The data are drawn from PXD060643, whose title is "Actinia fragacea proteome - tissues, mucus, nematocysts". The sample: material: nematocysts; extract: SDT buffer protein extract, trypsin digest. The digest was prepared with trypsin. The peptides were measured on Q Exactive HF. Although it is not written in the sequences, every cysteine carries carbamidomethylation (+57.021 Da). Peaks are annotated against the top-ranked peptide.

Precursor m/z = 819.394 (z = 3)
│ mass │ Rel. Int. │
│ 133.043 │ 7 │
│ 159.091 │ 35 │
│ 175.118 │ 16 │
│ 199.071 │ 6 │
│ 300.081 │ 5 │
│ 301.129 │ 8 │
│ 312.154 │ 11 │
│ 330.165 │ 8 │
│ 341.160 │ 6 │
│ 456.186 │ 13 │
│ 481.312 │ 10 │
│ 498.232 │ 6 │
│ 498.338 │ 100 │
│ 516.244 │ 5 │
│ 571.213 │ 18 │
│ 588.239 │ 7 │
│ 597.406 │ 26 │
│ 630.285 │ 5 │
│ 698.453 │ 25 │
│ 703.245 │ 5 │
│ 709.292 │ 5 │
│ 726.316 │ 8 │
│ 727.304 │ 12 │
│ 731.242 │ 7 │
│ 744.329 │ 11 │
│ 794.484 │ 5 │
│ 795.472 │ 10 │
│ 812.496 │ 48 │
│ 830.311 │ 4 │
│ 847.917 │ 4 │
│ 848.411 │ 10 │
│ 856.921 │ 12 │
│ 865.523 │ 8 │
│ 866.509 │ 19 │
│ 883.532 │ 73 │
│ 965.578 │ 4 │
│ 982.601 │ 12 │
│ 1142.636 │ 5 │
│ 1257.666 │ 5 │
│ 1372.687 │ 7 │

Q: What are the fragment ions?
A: {"imm(C(cam))": 133.043, "imm(W)": 159.091, "y1": 175.118, "b2-H2O": 199.071, "internal WN": 301.129, "b3-H2O": 312.154, "b3": 330.165, "internal PGW": 341.160, "internal PGWD": 456.186, "y4-NH3": 481.312, "b4-H2O": 498.232, "y4": 498.338, "b4": 516.244, "internal PGWDD": 571.213, "y5": 597.406, "b5": 630.285, "y6": 698.453, "b6-H2O": 726.316, "b6-NH3": 727.304, "internal PGWDDC": 731.242, "b6": 744.329, "y7-H2O": 794.484, "y7-NH3": 795.472, "y7": 812.496, "y15-H2O++": 847.917, "y15-NH3++": 848.411, "y15++": 856.921, "y8-H2O": 865.523, "y8-NH3": 866.509, "y8": 883.532, "y9-NH3": 965.578, "y9": 982.601, "y10": 1142.636, "y11": 1257.666, "y12": 1372.687}

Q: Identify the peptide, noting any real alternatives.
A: ESLWNNPGWDDCVANTVPLIR
Confidence: firm

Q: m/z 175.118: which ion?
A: That's y1 at m/z 175.118, in other words the last residue (R), charge 1+.